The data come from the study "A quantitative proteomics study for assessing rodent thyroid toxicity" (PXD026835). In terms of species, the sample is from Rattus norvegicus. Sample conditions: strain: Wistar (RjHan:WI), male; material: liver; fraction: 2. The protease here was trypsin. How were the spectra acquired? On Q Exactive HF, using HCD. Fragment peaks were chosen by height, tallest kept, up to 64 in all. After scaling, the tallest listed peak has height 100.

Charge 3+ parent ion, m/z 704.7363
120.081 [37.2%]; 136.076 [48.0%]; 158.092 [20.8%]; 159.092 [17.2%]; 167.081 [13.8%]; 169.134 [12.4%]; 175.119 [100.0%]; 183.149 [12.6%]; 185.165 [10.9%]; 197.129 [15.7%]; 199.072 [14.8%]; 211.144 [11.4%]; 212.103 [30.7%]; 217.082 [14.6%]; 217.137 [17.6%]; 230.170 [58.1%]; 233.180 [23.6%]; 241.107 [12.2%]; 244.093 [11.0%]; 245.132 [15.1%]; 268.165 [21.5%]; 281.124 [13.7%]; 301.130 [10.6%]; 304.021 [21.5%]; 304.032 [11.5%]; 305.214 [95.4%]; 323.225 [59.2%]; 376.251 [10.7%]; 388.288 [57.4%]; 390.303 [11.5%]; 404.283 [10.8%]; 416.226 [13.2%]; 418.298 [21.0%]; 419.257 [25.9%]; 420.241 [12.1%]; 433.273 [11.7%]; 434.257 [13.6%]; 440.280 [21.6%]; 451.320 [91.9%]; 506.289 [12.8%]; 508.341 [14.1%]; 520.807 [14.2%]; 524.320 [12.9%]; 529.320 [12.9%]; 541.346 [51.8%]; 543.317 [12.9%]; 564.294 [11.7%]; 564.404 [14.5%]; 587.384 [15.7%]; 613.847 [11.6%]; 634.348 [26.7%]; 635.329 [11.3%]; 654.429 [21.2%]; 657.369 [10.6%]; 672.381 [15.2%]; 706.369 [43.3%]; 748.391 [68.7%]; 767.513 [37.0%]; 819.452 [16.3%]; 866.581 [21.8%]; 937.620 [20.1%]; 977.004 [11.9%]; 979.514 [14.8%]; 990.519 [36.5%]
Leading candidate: [TMTpro]-NSQNPNSEAVLLPVAVR (90%)
PTMs: a TMTpro tag on the N-terminus | Formula: C85[13C]7H155N25[15N]2O29 | Monoisotopic mass: 2111.1660 Da | Precursor error: +10.0 ppm | Intensity explained: 34% | Bond coverage: 10 of 16 | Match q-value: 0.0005
Peaks accounted for: y1-17 (158.09), y1 (175.12), PVA internal (268.17), cleaved tag (305.21), b1 (419.26), b2 (506.29), y5-17 (524.32), y5 (541.35), b3 (634.35), y6 (654.43), b4 (748.39), y7 (767.51), y8 (866.58), y9 (937.62)